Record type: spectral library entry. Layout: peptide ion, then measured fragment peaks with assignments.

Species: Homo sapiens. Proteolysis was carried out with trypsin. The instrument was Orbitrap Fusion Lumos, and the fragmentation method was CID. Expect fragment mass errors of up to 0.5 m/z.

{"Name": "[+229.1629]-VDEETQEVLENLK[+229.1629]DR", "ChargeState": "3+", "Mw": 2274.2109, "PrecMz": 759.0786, "peak_list": [
  {"m_z": 230.2, "I": 65},
  {"m_z": 248.2, "I": 40},
  {"m_z": 329.3, "I": 40, "ann": "b1"},
  {"m_z": 345.2, "I": 41},
  {"m_z": 393.1, "I": 39},
  {"m_z": 393.7, "I": 35},
  {"m_z": 416.3, "I": 81, "ann": "a2"},
  {"m_z": 433.3, "I": 136},
  {"m_z": 437.9, "I": 145, "ann": "y5^2"},
  {"m_z": 444.2, "I": 165, "ann": "b2"},
  {"m_z": 445.2, "I": 43, "ann": "b2 13C"},
  {"m_z": 529.2, "I": 124},
  {"m_z": 530.3, "I": 45},
  {"m_z": 531.1, "I": 85, "ann": "b7^2"},
  {"m_z": 532.4, "I": 35},
  {"m_z": 558.9, "I": 41, "ann": "y7^2"},
  {"m_z": 573.2, "I": 86, "ann": "b3"},
  {"m_z": 586.5, "I": 45},
  {"m_z": 596.4, "I": 38},
  {"m_z": 603.2, "I": 36},
  {"m_z": 608.6, "I": 151, "ann": "y8^2"},
  {"m_z": 615.9, "I": 88},
  {"m_z": 619.9, "I": 54},
  {"m_z": 627.2, "I": 48},
  {"m_z": 628.5, "I": 162},
  {"m_z": 630.4, "I": 311, "ann": "y3-NH3"},
  {"m_z": 631.5, "I": 37, "ann": "y3-NH3 13C"},
  {"m_z": 634.4, "I": 81},
  {"m_z": 637.4, "I": 115},
  {"m_z": 643.4, "I": 55},
  {"m_z": 657.7, "I": 47},
  {"m_z": 666.8, "I": 38},
  {"m_z": 671.5, "I": 37},
  {"m_z": 673.3, "I": 38},
  {"m_z": 675.8, "I": 83},
  {"m_z": 676.5, "I": 41},
  {"m_z": 684.9, "I": 149},
  {"m_z": 693.9, "I": 281},
  {"m_z": 700.4, "I": 57},
  {"m_z": 701.4, "I": 35},
  {"m_z": 702.3, "I": 123, "ann": "b4"},
  {"m_z": 703.4, "I": 87},
  {"m_z": 710.4, "I": 89},
  {"m_z": 715.3, "I": 50},
  {"m_z": 719.3, "I": 41},
  {"m_z": 720.6, "I": 36},
  {"m_z": 723.9, "I": 49},
  {"m_z": 725.8, "I": 35},
  {"m_z": 727.3, "I": 52},
  {"m_z": 729.9, "I": 42},
  {"m_z": 732.5, "I": 35},
  {"m_z": 733.5, "I": 50},
  {"m_z": 734.8, "I": 50},
  {"m_z": 737.4, "I": 82},
  {"m_z": 738.2, "I": 113},
  {"m_z": 738.9, "I": 59},
  {"m_z": 741.4, "I": 187},
  {"m_z": 742.3, "I": 41},
  {"m_z": 743.2, "I": 87},
  {"m_z": 744.6, "I": 230},
  {"m_z": 747.3, "I": 70},
  {"m_z": 748.3, "I": 61},
  {"m_z": 750.5, "I": 212},
  {"m_z": 787.8, "I": 147, "ann": "y11^2"},
  {"m_z": 803.6, "I": 73},
  {"m_z": 814.5, "I": 80},
  {"m_z": 815.6, "I": 36},
  {"m_z": 852.5, "I": 87},
  {"m_z": 874.6, "I": 52, "ann": "y5"},
  {"m_z": 875.4, "I": 38},
  {"m_z": 888.6, "I": 263},
  {"m_z": 907.9, "I": 64},
  {"m_z": 916.7, "I": 243, "ann": "y13^2"},
  {"m_z": 917.5, "I": 100},
  {"m_z": 927.7, "I": 53},
  {"m_z": 931.5, "I": 58, "ann": "b6"},
  {"m_z": 974.5, "I": 217},
  {"m_z": 986.4, "I": 42},
  {"m_z": 1003.5, "I": 107, "ann": "y6"},
  {"m_z": 1023.7, "I": 78},
  {"m_z": 1024.4, "I": 56},
  {"m_z": 1042.9, "I": 125},
  {"m_z": 1051.3, "I": 1000, "ann": "b14^2"},
  {"m_z": 1052.3, "I": 568},
  {"m_z": 1056.6, "I": 113},
  {"m_z": 1057.5, "I": 42},
  {"m_z": 1059.9, "I": 602},
  {"m_z": 1060.7, "I": 499},
  {"m_z": 1061.7, "I": 423},
  {"m_z": 1102.5, "I": 87},
  {"m_z": 1117.6, "I": 44},
  {"m_z": 1159.6, "I": 58, "ann": "b8"},
  {"m_z": 1160.5, "I": 38, "ann": "b8 13C"},
  {"m_z": 1285.7, "I": 85},
  {"m_z": 1288.6, "I": 45},
  {"m_z": 1343.7, "I": 38},
  {"m_z": 1360.7, "I": 70},
  {"m_z": 1361.6, "I": 48},
  {"m_z": 1362.7, "I": 54},
  {"m_z": 1402.8, "I": 46}
]}
How sure: 0.99